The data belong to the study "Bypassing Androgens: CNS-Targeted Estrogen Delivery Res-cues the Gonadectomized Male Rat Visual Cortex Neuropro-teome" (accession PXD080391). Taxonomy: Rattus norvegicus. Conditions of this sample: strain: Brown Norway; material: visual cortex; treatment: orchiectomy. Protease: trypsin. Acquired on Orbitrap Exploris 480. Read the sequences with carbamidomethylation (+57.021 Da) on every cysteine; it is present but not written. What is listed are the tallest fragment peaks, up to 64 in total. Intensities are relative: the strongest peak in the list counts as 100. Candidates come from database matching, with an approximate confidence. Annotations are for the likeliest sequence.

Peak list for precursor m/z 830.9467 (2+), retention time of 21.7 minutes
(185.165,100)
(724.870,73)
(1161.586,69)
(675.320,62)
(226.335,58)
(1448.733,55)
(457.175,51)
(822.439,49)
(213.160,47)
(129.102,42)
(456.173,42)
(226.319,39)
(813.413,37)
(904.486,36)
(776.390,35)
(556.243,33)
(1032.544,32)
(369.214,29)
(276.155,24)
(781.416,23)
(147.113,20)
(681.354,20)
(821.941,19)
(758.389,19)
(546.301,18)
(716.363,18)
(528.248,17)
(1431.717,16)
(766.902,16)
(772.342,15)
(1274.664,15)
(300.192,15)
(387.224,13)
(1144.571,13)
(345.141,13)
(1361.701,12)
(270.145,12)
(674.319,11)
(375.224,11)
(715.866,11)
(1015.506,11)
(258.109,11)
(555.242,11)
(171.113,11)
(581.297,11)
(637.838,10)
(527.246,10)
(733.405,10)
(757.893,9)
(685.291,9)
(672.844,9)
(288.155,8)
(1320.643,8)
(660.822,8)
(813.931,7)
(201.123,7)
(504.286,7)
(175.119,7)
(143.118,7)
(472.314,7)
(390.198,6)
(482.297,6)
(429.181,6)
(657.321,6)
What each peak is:
147.11: y1
276.16: y2
390.20: y3
546.30: y4
776.39: y6
904.49: y7
1032.54: y8
1161.59: y9
581.30: y9++
1274.66: y10
637.84: y10++
1361.70: y11
681.35: y11++
1448.73: y12
724.87: y12++
781.42: y13++
213.16: b2
300.19: b3
387.22: b4
757.89: b13++
129.10: y1-H2O
672.84: y11-NH3++
1431.72: y12-NH3
715.87: y12-H2O++
716.36: y12-NH3++
369.21: b4-H2O
482.30: b5-H2O
185.17: a2
821.94: prec-H2O++
822.44: prec-NH3++
201.12: internal-IS
258.11: internal-EQ
270.15: internal-ISS-H2O
288.16: internal-ISS
Interpretation: VISSIEQKTERNEK
Match probability: 99%
Mods: none | Formula: C69H121N21O26 | Calculated monoisotopic mass: 1659.8792 Da | Mass error: -0.2 ppm | Bond coverage: 12 of 13 | Protein match: 14-3-3 protein beta/alpha (Ywhab, P35213) | Location: 63-76 | Protein's organism: Rattus norvegicus | Measured neutral mass: 1659.879 Da | Order not fixed by the main ion series: T9-E10